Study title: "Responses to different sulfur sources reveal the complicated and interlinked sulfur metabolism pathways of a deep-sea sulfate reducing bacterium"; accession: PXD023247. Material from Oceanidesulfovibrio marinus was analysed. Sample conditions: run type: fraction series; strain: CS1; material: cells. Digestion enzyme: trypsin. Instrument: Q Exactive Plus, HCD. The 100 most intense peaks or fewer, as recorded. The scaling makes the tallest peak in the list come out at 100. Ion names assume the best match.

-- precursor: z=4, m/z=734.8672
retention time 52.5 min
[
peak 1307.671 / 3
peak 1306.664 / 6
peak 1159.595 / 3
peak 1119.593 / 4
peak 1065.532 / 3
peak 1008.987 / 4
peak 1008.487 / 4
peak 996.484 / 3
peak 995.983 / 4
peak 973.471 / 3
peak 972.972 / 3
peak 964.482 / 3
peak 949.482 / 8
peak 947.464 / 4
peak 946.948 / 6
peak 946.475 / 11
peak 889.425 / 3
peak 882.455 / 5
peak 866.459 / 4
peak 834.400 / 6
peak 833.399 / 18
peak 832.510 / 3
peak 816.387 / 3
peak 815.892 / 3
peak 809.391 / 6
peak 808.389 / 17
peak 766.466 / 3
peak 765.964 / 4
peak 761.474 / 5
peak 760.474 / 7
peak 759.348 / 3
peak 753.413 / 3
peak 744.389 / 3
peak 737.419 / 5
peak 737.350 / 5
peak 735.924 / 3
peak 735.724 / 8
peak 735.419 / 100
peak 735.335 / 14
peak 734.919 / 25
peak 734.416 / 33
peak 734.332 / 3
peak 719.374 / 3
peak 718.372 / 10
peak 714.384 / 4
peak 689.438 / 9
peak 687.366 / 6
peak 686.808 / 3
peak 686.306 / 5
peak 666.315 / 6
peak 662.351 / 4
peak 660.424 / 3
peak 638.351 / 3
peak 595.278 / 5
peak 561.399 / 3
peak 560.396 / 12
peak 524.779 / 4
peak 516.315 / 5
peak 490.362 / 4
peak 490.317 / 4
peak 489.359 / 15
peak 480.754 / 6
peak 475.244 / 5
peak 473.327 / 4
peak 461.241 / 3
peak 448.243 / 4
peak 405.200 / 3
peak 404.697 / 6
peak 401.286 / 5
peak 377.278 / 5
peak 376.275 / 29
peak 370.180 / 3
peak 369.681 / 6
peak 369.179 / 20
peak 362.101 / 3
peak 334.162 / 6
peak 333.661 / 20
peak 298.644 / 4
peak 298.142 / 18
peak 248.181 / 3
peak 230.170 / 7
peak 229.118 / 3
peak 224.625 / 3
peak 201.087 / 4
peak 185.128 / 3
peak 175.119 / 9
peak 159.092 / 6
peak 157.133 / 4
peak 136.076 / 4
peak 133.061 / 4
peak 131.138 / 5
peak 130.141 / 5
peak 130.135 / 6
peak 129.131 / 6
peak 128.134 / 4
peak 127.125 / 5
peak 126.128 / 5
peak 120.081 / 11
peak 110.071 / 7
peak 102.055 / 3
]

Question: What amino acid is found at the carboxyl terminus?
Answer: R (arginine).

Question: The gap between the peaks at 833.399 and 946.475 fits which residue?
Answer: The separation is 113.076, consistent with leucine or isoleucine (L/I) at residue mass 113.084.

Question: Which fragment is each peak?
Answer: imm E 102.055 | imm H 110.071 | imm F 120.081 | reporter 126.128 | reporter 127.125 | reporter 128.134 | reporter 129.131 | reporter 130.135 | reporter 130.141 | reporter 131.138 | y1 175.119 | intact tag 230.170 | y3 401.286 | b2 448.243 | y4 516.315 | b3 595.278 | b4 666.315 | y6 718.372 | y6 iso1 719.374 | b5 737.350 | b6-CH4SO 744.389 | b13²⁺ 759.348 | b6 808.389 | b6 iso1 809.391 | b14²⁺ 815.892 | b14²⁺ iso1 816.387 | y7 833.399 | y7 iso1 834.400 | b15²⁺ 889.425 | y8 946.475 | y17²⁺ 972.972 | y17²⁺ iso1 973.471 | b17²⁺ 995.983 | b17²⁺ iso1 996.484 | y18²⁺ 1008.487 | y18²⁺ iso1 1008.987 | y10 1159.595 | y11 1306.664 | y11 iso1 1307.671

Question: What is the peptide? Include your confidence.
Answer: [+229.1629]-AM[+15.9949]M[+15.9949]AAALADGESHLFNVLDSDDLIR
Confidence: secure
Another precursor seems to contribute: [+229.1629]-GFGFVEM[+15.9949]DDAGAAEAIK[+229.1629] (3+), giving y1 376.275 | y2 489.359 | y3 560.396 | b4 638.351 | y4 689.438 | b5 737.419 | y5 760.474 | b6 866.459